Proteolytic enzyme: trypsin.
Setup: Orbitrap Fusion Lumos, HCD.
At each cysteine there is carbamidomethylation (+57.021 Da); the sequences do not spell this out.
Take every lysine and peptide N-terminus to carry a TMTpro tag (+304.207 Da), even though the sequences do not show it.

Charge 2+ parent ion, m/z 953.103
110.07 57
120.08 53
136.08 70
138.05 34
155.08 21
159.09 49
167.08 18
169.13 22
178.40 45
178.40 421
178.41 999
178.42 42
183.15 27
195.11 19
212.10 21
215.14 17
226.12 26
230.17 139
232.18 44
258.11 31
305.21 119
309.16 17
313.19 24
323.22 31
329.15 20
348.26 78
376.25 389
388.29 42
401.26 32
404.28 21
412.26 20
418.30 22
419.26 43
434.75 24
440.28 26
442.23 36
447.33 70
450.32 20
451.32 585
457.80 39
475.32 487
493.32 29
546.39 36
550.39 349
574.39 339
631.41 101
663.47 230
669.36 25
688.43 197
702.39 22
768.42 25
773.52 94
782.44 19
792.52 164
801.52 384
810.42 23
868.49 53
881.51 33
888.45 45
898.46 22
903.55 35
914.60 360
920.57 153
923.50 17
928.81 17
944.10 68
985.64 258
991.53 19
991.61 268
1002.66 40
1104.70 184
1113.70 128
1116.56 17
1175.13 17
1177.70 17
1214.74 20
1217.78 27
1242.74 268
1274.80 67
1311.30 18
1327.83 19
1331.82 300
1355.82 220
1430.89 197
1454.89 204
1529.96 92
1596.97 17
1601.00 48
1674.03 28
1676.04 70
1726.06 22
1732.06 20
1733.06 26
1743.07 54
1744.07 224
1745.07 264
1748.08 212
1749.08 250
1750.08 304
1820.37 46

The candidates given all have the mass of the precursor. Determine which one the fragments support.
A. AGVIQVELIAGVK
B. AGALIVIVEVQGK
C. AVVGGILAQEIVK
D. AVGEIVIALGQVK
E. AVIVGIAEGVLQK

Answer: C

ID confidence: very strong
Explained peaks:
mz,ion
451.32,y1
475.32,b2
376.25,b1
801.52,b6
914.60,b7
550.39,y2
574.39,b3
1331.82,y10
991.61,y6
1242.74,b10
985.64,b8
663.47,y3
1355.82,b11
1454.89,b12
1430.89,y11
688.43,b5
1104.70,y7
792.52,y4
920.57,y5
1113.70,b9
305.21,intact tag
631.41,b4
773.52,a6
1529.96,y12
348.26,a1
447.33,a2
944.10,precursor-18^2
1274.80,y9
546.39,a3
442.23,int(LAQE)
903.55,y5-17
258.11,int(QE)
1217.78,y8
313.19,int(LAQ)
1214.74,a10
329.15,int(AQE)
1327.83,a11